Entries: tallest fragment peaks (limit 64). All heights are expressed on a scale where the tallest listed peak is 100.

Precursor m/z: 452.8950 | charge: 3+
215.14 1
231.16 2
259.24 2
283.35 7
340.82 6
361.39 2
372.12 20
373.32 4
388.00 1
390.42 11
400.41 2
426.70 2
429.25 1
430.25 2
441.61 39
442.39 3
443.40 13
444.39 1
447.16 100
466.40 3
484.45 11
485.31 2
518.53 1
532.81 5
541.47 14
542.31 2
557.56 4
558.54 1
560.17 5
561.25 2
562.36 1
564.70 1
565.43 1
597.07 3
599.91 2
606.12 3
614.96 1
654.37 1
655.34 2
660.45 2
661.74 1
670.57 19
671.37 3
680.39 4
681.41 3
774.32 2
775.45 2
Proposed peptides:
  QFNGMVDVYRK (high)
Modifications: none | Calculated monoisotopic mass: 1355.6656 Da | Observed mass: 1355.663 Da | Order not fixed by the main ion series: Q1-F2, G4-V6, Y9-K11
Peaks accounted for: 283.35 = y_4(2+) | 340.82 = y_5(2+) | 372.12 = b_3-18 | 390.42 = y_6(2+) or b_3 | 466.40 = y_3 | 484.45 = y_8(2+) | 541.47 = y_9(2+) | 680.39 = y_5

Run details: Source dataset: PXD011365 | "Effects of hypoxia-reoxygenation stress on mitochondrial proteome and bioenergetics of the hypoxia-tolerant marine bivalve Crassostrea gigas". This sample is of Magallana gigas origin. The sample: material: gill mitochondria; extract: phosphoprotein-enriched mitochondrial proteins. Peptides were produced with trypsin as the protease. Low-resolution MS/MS; allow 0.5 m/z on fragment masses.